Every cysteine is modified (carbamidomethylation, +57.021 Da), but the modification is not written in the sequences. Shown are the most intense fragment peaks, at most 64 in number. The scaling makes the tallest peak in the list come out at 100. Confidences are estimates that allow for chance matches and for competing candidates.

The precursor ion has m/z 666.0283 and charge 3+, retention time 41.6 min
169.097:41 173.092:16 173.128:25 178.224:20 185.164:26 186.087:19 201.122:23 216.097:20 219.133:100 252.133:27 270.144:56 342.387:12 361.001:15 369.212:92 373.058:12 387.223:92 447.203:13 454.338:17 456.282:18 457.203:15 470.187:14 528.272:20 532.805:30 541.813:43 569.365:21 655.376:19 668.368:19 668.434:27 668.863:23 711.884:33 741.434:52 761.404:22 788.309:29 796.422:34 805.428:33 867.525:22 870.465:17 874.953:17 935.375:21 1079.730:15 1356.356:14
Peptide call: VLKLDVQANTAEAANAPATV (prob. 90%)
Modifications: none
Theoretical neutral mass: 1995.0637 Da
Error: -0.3 ppm
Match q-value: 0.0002
Protein match: Probable malate:quinone oxidoreductase (mqo, A0QVL2)
Location: 491-510
Protein's organism: Mycolicibacterium smegmatis
Peak identities:
- y2, 219.133
- y4, 387.223
- y4-H2O, 369.212
- int. PAT, 270.144
- b10++, 541.813
- int. AP, 169.097
- b16-H2O++, 796.422
- b16++, 805.428
- b10-H2O++, 532.805
- int. PAT-H2O, 252.133
- b6, 668.434
- a2, 185.164
- b13-NH3++, 668.863
- y2-H2O, 201.122
- b15-NH3++, 761.404
- b8, 867.525
- b5, 569.365
- int. NT, 216.097
- int. AN, 186.087
- b13-H2O++, 668.368
- int. KLDV, 456.282
- b4, 454.338
- int. TA, 173.092

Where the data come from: Biological source: Mycolicibacterium smegmatis. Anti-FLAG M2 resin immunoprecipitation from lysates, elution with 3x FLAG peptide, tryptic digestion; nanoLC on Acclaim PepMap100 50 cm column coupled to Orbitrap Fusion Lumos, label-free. Sample conditions: material: cells; genotype: wild type (untagged); time: stationary phase (24 h); medium: Middlebrook 7H9 with 0.2% glycerol and 0.05% Tween 80; extract: anti-FLAG immunoprecipitation eluate. Digestion protease: trypsin. Run on Orbitrap Fusion Lumos, fragmented with HCD.